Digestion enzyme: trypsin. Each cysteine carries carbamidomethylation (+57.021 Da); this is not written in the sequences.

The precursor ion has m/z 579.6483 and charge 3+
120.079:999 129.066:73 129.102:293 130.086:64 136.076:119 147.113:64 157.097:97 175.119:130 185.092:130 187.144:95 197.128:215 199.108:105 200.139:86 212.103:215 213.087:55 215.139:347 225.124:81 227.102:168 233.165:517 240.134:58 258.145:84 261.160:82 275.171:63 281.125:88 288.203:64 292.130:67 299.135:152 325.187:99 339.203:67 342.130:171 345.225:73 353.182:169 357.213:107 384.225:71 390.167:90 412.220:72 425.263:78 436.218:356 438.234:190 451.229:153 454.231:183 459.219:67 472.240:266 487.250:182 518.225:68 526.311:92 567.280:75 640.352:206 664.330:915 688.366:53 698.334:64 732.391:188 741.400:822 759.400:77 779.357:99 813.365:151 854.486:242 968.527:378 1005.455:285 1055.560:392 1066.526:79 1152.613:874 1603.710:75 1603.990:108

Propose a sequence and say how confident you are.
EIQTIPSNITNTHIR
Confidence: 99%
Alternatives: n/a

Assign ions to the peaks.
175.119 y1, 215.139 a2, 225.124 b2-H2O, 281.125 internal-PSN-H2O, 288.203 y2, 299.135 internal-PSN, 353.182 b3-H2O, 412.220 internal-IPSN, 425.263 y3, 454.231 b4-H2O, 472.240 b4, 526.311 y4, 640.352 y5, 741.400 y6, 854.486 y7, 968.527 y8, 1055.560 y9, 1152.613 y10

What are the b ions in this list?
b4.

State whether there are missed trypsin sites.
No.

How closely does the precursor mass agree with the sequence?
A theoretical m/z of 579.6478 puts the error at +0.8 ppm.